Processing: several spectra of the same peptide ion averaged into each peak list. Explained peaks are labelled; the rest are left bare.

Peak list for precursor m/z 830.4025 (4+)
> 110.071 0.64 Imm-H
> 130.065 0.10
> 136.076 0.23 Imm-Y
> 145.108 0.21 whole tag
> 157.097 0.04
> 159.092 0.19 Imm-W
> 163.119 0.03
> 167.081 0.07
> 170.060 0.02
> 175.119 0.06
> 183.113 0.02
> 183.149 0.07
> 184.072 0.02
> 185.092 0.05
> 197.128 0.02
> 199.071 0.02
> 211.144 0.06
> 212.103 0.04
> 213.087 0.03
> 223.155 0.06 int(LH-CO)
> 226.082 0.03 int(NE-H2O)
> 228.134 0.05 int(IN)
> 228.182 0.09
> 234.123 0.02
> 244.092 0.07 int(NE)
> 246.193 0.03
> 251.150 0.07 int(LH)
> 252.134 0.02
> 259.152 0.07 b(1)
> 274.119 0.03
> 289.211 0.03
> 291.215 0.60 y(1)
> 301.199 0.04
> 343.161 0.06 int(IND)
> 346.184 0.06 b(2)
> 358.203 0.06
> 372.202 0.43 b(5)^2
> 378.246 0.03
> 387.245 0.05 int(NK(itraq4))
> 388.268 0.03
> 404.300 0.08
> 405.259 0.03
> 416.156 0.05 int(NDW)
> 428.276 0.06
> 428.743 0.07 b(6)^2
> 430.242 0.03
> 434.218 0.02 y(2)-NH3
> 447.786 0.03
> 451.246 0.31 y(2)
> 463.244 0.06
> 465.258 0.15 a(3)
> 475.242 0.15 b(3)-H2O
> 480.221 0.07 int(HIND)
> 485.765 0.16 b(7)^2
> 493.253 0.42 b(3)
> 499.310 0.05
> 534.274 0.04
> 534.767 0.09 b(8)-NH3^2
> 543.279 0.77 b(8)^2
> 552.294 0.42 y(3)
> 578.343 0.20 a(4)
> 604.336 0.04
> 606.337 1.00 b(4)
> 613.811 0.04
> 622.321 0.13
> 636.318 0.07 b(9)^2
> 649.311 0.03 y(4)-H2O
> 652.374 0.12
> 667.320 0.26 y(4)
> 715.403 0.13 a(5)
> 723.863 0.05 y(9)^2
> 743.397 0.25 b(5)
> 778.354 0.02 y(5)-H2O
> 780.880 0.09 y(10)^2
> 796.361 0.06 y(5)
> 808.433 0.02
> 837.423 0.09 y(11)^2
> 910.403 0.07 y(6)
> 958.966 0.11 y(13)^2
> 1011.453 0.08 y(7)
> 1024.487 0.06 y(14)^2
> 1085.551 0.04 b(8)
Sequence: (itraq4)-NSFLHINDWMNEINK(itraq4)YTNEDTC(cam)K(itraq4) (very strong, 99%)
Formula: C136[13C]9H220N37[15N]3O45S2
Theoretical neutral mass: 3317.5811 Da
Intensity explained: 82%
Bond coverage: 20 of 22

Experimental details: The sample analysed here came from Plasmodium falciparum. Fragment ions were generated by HCD.